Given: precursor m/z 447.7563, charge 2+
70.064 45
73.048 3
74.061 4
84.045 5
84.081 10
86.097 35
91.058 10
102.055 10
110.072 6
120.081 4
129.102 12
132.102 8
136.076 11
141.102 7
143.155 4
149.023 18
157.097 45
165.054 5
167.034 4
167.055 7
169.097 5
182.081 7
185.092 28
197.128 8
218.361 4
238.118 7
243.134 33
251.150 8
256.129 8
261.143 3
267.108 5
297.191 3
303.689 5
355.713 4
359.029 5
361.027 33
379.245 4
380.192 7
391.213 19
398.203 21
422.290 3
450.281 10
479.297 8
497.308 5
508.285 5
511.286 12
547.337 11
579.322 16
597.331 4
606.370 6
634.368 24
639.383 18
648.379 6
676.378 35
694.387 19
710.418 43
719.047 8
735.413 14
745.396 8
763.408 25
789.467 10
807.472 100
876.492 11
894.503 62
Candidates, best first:
#1 SPAKLHEL - 99%
Molecular formula: C40H67N11O12
Mass error: +1.1 ppm
Backbone bonds with an ion: 7 of 7
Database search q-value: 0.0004
Organism: Homo sapiens
Matched peaks: 70.064 -> immonium P; 84.045 -> immonium E-H2O; 84.081 -> immonium K-NH3; 86.097 -> immonium L/I; 102.055 -> immonium E; 110.072 -> immonium H; 132.102 -> y(1); 141.102 -> PA-CO internal; 157.097 -> a(2); 169.097 -> PA internal; 185.092 -> b(2); 238.118 -> b(3)-H2O; 243.134 -> y(2)-H2O; 251.150 -> LH internal; 256.129 -> b(3); 261.143 -> y(2); 267.108 -> HE internal; 297.191 -> PAK internal; 355.713 -> y(6)²⁺; 379.245 -> KLH internal; 380.192 -> y(3)-H2O; 398.203 -> y(3); 450.281 -> AKLH internal; 479.297 -> b(5)-H2O; 497.308 -> b(5); 508.285 -> KLHE internal; 511.286 -> y(4); 547.337 -> PAKLH internal; 606.370 -> a(6); 634.368 -> b(6); 639.383 -> y(5); 676.378 -> PAKLHE internal; 710.418 -> y(6); 735.413 -> a(7); 745.396 -> b(7)-H2O; 763.408 -> b(7); 789.467 -> y(7)-H2O; 807.472 -> y(7); 894.503 -> prec

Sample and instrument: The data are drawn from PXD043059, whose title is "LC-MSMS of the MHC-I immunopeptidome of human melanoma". Organism(s): Homo sapiens. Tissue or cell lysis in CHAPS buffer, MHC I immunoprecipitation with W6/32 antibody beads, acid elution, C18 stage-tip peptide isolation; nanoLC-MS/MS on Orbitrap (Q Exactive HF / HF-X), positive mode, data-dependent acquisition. Sample conditions: extract: MHC class I immunoprecipitated peptides. Data were acquired on peptides that had not been treated with a protease.